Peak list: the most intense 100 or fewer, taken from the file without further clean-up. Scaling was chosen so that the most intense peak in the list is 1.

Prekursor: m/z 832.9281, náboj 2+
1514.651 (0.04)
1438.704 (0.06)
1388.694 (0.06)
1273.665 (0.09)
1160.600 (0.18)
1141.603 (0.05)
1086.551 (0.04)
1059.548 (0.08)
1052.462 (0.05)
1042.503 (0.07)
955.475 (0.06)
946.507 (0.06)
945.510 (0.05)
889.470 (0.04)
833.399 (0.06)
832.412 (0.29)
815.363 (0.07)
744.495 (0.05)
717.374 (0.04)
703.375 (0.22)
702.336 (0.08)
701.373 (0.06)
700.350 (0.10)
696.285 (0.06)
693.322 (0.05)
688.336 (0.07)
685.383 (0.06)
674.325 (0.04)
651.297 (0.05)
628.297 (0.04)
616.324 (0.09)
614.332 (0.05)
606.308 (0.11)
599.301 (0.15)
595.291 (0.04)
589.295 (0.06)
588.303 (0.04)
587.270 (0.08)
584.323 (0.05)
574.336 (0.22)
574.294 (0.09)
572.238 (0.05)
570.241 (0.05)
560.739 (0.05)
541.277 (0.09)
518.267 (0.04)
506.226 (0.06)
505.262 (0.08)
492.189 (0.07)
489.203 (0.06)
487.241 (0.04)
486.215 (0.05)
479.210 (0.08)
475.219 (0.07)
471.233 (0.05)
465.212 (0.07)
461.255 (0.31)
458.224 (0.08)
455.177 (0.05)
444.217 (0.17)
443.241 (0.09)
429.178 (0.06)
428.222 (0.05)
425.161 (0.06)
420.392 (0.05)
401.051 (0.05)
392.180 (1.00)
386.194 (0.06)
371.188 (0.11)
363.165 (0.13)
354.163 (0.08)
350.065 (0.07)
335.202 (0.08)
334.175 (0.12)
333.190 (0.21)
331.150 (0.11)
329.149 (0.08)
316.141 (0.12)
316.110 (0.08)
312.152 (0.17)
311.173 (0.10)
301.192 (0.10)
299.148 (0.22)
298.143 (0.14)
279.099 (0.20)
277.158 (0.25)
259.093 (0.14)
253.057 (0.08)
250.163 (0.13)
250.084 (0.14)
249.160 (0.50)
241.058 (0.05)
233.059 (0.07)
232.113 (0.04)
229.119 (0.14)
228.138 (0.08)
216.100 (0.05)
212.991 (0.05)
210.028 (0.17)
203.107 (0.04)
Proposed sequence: LYDLTNIEELQWK (confidence 0.99)
Bond coverage: 9 of 12 | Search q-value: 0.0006 | Measured neutral mass: 1663.842 Da | Residues the ladder does not order: L1-Y2, I7-E8, W12-K13
Identified fragments:
249.160 a2
250.163 a2 iso1
277.158 b2
333.190 y2
371.188 internal-ELQ
392.180 b3
443.241 y3-H2O
444.217 y3-NH3
458.224 internal-TNIE
461.255 y3
486.215 internal-NIEE
505.262 b4
574.336 y4
588.303 b5-H2O
606.308 b5
702.336 b6-H2O
703.375 y5
945.510 y7
1042.503 y8-NH3
1059.548 y8
1160.600 y9
1273.665 y10
1388.694 y11

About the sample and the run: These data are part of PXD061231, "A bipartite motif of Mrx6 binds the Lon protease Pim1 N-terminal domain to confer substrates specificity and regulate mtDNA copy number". The sample comes from Saccharomyces cerevisiae. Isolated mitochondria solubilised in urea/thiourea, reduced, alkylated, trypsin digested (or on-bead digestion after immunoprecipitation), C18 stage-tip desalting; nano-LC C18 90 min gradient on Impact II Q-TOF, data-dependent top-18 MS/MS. Experimental condition: material: mitochondria. Digestion: trypsin. These spectra were measured on impact II. Multiply charged fragments may be listed at their singly charged m/z, since the data were charge-deconvoluted.